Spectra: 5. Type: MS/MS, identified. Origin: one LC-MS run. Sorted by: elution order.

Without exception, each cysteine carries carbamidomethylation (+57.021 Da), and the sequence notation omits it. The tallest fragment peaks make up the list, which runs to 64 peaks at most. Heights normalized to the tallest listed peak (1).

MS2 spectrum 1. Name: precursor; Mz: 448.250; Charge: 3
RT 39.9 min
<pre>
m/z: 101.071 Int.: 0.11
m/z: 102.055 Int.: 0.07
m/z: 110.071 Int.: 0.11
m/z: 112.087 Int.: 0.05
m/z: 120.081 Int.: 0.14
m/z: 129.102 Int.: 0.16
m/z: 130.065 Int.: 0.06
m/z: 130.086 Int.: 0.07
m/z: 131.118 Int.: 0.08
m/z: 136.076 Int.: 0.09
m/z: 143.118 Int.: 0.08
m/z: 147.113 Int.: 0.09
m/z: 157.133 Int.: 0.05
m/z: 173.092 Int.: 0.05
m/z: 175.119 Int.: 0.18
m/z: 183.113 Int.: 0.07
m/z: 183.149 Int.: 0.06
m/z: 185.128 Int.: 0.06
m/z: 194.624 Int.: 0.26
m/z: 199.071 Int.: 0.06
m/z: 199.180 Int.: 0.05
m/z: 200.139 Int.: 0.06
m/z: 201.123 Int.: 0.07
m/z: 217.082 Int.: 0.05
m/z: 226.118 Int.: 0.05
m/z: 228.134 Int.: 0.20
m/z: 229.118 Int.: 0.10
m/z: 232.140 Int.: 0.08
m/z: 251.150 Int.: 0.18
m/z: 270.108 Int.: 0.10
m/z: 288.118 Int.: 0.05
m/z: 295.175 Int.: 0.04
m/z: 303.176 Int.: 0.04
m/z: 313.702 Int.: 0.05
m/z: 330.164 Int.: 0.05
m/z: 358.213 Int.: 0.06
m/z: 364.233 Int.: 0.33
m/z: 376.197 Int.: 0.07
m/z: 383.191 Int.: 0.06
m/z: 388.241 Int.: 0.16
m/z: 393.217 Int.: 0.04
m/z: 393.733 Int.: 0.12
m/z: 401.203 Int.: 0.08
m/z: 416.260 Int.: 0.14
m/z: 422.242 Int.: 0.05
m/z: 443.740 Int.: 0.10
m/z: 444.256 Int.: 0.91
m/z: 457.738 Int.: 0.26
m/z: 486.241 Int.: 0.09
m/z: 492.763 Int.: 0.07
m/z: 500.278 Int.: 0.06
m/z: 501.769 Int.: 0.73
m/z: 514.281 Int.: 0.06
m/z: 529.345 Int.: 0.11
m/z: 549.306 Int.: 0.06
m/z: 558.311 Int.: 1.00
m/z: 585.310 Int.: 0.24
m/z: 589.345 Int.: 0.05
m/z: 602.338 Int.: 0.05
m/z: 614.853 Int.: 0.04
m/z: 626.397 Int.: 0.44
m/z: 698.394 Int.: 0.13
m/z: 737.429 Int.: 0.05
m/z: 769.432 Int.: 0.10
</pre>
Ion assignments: 175.119 y1 +R, 232.140 y2 +G, 388.241 y3 +R, 194.624 y3^2, 602.338 y5 +VD, 358.213 y6^2 +I, 393.733 y7^2 +A, 444.256 y8^2 +T, 501.769 y9^2 +D, 558.311 y10^2 +L, 614.853 y11^2 +I, 228.134 b3 +GGI, 486.241 y4-NH3, 585.310 y5-NH3, 698.394 y6-NH3, 769.432 y7-NH3, 492.763 y9-H2O^2, 549.306 y10-H2O^2, 200.139 a3, 157.133 internal AI-CO, 173.092 internal TA, 185.128 internal AI, 199.071 internal DT-H2O, 201.123 internal LD-CO, 217.082 internal DT, 229.118 internal LD, 270.108 internal DTA-H2O, 288.118 internal DTA, 330.164 internal LDT, 401.203 internal LDTA, 112.087 immonium R-NH3
ID: GGILDTAIVDRGR (confidence 99%)

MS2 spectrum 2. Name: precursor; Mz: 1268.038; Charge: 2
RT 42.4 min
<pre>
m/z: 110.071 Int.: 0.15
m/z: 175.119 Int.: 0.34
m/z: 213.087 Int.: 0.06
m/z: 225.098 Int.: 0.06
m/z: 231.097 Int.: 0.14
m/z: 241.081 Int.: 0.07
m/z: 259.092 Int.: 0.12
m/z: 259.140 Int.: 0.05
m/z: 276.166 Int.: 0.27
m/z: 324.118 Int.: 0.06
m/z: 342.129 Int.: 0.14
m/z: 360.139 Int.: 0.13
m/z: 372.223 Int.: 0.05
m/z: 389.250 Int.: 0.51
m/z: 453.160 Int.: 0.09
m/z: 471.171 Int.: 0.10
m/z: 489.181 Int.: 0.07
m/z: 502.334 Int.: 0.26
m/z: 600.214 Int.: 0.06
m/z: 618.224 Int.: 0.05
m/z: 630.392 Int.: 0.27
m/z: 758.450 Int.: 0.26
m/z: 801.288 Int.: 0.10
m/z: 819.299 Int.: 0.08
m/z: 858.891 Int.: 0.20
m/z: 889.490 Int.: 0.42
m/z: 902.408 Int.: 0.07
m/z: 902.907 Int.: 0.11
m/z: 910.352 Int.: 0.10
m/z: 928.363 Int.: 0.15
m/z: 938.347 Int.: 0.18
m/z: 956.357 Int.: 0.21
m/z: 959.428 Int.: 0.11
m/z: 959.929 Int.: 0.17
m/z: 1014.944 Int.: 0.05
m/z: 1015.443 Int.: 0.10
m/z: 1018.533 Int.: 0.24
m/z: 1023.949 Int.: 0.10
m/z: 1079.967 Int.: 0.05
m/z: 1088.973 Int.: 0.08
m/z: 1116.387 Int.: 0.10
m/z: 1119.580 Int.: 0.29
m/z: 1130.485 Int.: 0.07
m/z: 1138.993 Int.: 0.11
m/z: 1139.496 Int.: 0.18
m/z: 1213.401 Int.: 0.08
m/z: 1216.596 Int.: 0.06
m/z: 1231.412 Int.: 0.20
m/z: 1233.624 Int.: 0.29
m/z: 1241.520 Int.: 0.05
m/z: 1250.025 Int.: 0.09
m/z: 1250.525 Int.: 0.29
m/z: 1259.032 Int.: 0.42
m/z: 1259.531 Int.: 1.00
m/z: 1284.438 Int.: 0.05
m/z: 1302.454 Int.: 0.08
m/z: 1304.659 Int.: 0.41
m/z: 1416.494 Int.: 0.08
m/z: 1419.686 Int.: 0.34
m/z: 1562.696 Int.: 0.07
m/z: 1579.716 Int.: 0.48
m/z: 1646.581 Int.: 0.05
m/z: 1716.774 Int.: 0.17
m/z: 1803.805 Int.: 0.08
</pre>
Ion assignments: 175.119 y1 +R, 276.166 y2 +T, 389.250 y3 +L, 502.334 y4 +I, 630.392 y5 +Q, 758.450 y6 +Q, 889.490 y7 +M, 1018.533 y8 +E, 1119.580 y9 +T, 1233.624 y10 +N, 1304.659 y11 +A, 1419.686 y12 +D, 1579.716 y13 +C, 1716.774 y14 +H, 858.891 y14^2, 1803.805 y15 +S, 902.408 y15^2, 959.428 y16^2 +N, 1023.949 y17^2 +E, 1138.993 y19^2 +TE, 259.092 b2 +EE, 360.139 b3 +T, 489.181 b4 +E, 618.224 b5 +E, 819.299 b7 +NS, 956.357 b8 +H, 1116.387 b9 +C, 1231.412 b10 +D, 1302.454 b11 +A, 1416.494 b12 +N, 1646.581 b14 +TE, 259.140 y2-NH3, 372.223 y3-NH3, 1216.596 y10-NH3, 1562.696 y13-NH3, 1014.944 y17-H2O^2, 1015.443 y17-NH3^2, 1079.967 y18-NH3^2, 1130.485 y19-NH3^2, 241.081 b2-H2O, 342.129 b3-H2O, 471.171 b4-H2O, 600.214 b5-H2O, 801.288 b7-H2O, 938.347 b8-H2O, 1213.401 b10-H2O, 1284.438 b11-H2O, 231.097 a2, 928.363 a8, 1259.032 precursor-H2O^2, 1259.531 precursor-NH3^2, 225.098 internal SH, 110.071 immonium H, 902.907 y15^2 isotope, 959.929 y16^2 isotope, 1139.496 y19^2 isotope
ID: EETEENSHCDANTEMQQILTR (confidence 99%)

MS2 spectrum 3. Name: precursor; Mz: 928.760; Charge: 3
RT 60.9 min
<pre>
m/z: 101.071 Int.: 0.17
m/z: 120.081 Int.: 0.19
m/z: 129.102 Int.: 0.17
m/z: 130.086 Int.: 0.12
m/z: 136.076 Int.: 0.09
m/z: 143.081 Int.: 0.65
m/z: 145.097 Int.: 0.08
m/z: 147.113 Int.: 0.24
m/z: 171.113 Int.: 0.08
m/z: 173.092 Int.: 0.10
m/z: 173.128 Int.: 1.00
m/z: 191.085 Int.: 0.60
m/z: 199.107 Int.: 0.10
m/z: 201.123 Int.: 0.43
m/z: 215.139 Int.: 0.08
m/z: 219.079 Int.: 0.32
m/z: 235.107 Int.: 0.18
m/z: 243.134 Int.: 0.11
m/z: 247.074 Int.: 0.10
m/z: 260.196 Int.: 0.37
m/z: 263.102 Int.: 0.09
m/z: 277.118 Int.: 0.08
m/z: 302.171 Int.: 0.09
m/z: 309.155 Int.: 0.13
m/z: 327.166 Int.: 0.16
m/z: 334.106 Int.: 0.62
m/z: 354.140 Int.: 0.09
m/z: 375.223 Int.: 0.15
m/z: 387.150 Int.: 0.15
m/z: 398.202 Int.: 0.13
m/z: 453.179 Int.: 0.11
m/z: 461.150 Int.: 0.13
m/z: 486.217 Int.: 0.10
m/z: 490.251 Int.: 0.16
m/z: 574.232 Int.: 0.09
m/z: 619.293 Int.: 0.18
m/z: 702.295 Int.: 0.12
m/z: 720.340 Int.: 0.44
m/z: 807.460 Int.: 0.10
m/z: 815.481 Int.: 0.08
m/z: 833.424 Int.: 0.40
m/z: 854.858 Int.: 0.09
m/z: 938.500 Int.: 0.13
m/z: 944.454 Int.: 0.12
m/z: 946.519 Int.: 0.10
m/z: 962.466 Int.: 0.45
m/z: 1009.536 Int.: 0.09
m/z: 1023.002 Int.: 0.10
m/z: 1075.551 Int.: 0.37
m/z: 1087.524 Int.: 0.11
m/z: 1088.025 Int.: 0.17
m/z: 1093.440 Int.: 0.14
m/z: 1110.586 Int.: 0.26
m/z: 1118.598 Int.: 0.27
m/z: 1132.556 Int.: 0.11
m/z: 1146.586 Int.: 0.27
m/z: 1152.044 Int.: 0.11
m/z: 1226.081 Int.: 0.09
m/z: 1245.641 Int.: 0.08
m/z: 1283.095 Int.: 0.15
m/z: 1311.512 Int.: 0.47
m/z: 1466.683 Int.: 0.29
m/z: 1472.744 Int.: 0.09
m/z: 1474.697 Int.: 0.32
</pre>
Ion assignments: 147.113 y1 +K, 260.196 y2 +I, 375.223 y3 +D, 490.251 y4 +D, 619.293 y5 +E, 720.340 y6 +T, 833.424 y7 +L, 962.466 y8 +E, 1075.551 y9 +L, 1146.586 y10 +A, 1472.744 y13 +PTQ, 1023.002 y18^2, 1087.524 y19^2 +E, 1152.044 y20^2 +E, 1283.095 y22^2 +DF, 219.079 b2 +SM, 334.106 b3 +D, 1311.512 b11, 854.858 b15^2, 129.102 y1-H2O, 130.086 y1-NH3, 944.454 y8-H2O, 191.085 a2, 171.113 internal PT-CO, 199.107 internal PT, 215.139 internal LT, 235.107 internal DF-CO, 243.134 internal LE, 247.074 internal MD, 263.102 internal DF, 277.118 internal FE, 309.155 internal PTQ-H2O, 327.166 internal PTQ, 398.202 internal PTQA, 461.150 internal TEDD, 101.071 immonium Q, 120.081 immonium F, 1088.025 y19^2 isotope
ID: SMDFEEAERSEPTQALELTEDDIK selected as M+1 (confidence 90%)

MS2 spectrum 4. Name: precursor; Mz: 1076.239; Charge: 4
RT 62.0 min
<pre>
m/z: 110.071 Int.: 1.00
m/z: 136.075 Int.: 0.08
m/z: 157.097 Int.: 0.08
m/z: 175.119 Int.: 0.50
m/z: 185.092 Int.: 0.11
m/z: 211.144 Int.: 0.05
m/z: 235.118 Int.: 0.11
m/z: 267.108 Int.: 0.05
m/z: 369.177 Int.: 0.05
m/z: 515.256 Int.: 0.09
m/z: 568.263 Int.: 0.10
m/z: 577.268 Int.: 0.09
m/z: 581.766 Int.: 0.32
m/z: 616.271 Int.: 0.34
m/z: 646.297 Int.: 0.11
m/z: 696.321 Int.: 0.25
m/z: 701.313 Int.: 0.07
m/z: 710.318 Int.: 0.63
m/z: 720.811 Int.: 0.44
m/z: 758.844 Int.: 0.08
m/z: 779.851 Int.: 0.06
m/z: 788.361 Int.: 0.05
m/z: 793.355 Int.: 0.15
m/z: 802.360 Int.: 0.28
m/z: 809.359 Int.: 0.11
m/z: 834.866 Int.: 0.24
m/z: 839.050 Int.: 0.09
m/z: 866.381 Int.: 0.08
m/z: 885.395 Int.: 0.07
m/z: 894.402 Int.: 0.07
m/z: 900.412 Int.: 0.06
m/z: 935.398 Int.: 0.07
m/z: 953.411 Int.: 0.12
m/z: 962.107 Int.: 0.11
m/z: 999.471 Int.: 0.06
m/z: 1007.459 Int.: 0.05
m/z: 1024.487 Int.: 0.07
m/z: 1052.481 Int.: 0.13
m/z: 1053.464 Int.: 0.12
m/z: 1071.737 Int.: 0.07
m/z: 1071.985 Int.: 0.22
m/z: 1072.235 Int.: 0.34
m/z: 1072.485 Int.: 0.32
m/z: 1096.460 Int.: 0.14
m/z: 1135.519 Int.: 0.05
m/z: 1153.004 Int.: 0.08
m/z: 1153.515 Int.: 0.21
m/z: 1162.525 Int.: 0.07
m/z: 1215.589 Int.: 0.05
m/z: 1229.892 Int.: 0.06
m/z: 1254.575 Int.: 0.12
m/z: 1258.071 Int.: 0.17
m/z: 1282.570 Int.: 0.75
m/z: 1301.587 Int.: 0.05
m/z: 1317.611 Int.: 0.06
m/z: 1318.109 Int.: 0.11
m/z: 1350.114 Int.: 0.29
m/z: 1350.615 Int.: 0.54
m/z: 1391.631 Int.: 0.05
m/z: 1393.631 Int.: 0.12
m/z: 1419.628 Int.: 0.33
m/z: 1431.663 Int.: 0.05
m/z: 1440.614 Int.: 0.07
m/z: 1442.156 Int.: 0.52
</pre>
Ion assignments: 175.119 y1 +R, 616.271 y4 +YYD, 1162.525 y8, 581.766 y8^2, 1440.614 y10 +YD, 720.811 y10^2, 834.866 y12^2 +LD, 1096.460 y17^2, 1153.004 y18^2 +L, 1258.071 y20^2 +PL, 839.050 y20^3, 1301.587 y21^2 +S, 1350.114 y22^2 +P, 900.412 y22^3, 1393.631 y23^2 +S, 1442.156 y24^2 +P, 1007.459 y25^3 +H, 515.256 b5, 646.297 b6 +M, 809.359 b7 +Y, 866.381 b8 +G, 953.411 b9 +S, 1052.481 b10 +V, 577.268 b11^2 +T, 1282.570 b12 +E, 1419.628 b13 +H, 710.318 b13^2, 758.844 b14^2 +P, 802.360 b15^2 +S, 894.402 b17^2 +PS, 999.471 b19^2 +PL, 1317.611 b25^2, 1431.663 b27^2 +LD, 935.398 b9-H2O, 1135.519 b11-H2O, 568.263 b11-H2O^2, 701.313 b13-H2O^2, 793.355 b15-H2O^2, 885.395 b17-H2O^2, 1024.487 a10, 1254.575 a12, 1391.631 a13, 1071.737 precursor-H2O^4, 1071.985 precursor-NH3^4, 157.097 internal PS-CO, 185.092 internal PS, 211.144 internal PL, 235.118 internal HP, 267.108 internal EH, 369.177 internal PSPS, 110.071 immonium H, 136.075 immonium Y, 1072.235 precursor-NH3^4 isotope, 1072.485 precursor-NH3^4 2nd isotope, 1153.515 y18^2 isotope, 1318.109 b25^2 isotope, 1350.615 y22^2 isotope
ID: RSAAEMYGSVTEHPSPSPLLSSSFDLDYDFQRDYYDR (confidence 99%)

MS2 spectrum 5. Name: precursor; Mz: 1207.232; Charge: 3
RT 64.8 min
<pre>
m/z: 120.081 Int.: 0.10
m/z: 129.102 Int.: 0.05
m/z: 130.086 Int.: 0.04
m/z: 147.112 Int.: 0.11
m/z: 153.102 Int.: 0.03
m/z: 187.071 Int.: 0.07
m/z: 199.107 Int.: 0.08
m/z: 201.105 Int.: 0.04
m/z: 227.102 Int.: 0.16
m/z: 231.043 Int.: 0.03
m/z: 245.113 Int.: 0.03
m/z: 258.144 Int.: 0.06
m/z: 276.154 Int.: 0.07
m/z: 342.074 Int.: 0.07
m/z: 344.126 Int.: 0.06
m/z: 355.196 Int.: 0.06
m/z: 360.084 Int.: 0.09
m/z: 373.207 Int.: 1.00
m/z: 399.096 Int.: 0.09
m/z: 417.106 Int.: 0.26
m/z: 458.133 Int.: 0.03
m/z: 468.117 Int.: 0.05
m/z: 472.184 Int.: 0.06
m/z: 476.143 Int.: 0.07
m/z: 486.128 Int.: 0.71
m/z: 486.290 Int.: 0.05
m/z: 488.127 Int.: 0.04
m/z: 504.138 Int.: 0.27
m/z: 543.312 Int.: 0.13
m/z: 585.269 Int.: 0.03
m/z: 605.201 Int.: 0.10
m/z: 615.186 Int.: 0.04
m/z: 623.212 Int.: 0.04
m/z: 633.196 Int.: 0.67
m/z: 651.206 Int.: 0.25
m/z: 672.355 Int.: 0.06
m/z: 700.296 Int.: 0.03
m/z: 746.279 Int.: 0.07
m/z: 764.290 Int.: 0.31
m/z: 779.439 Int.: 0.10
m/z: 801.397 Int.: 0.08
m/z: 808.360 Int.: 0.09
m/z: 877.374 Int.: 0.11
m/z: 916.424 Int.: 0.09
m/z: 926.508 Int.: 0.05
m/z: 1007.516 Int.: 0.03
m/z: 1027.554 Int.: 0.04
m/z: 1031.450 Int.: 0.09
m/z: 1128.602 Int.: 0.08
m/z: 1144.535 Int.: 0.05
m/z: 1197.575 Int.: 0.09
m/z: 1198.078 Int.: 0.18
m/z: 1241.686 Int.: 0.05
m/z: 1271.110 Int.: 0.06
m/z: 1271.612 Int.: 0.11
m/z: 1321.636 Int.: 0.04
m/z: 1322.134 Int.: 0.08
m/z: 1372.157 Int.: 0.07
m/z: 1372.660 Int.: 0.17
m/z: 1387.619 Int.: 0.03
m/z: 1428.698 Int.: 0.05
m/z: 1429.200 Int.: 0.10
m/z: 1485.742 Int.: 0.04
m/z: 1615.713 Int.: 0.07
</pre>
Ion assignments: 147.112 y1 +K, 276.154 y2 +E, 373.207 y3 +P, 486.290 y4 +L, 543.312 y5 +G, 1271.110 y22^2, 1321.636 y23^2 +T, 1372.157 y24^2 +T, 1428.698 y25^2 +L, 129.102 y1-H2O, 130.086 y1-NH3, 258.144 y2-H2O, 355.196 y3-H2O, 120.081 immonium F, 1271.612 y22^2 isotope, 1322.134 y23^2 isotope, 1372.660 y24^2 isotope, 1429.200 y25^2 isotope
ID: [Carbamyl]-CGDGAFLLTTTPRPVIVEPMEQFDDEDGLPEK (confidence 90%)

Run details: In terms of species, the sample is from Homo sapiens. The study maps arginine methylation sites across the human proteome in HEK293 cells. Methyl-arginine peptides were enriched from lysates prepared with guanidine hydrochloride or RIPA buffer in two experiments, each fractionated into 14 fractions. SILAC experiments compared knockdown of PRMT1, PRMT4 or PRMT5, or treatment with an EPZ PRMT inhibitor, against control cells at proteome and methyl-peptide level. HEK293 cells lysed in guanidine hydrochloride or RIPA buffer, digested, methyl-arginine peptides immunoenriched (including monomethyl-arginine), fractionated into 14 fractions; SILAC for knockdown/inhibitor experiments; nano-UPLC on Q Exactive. The sample: strain: HEK293; material: cells; extract: total proteome; method: SILAC labelling; fraction: 06. Protease used: trypsin. Peptide fragmentation: HCD.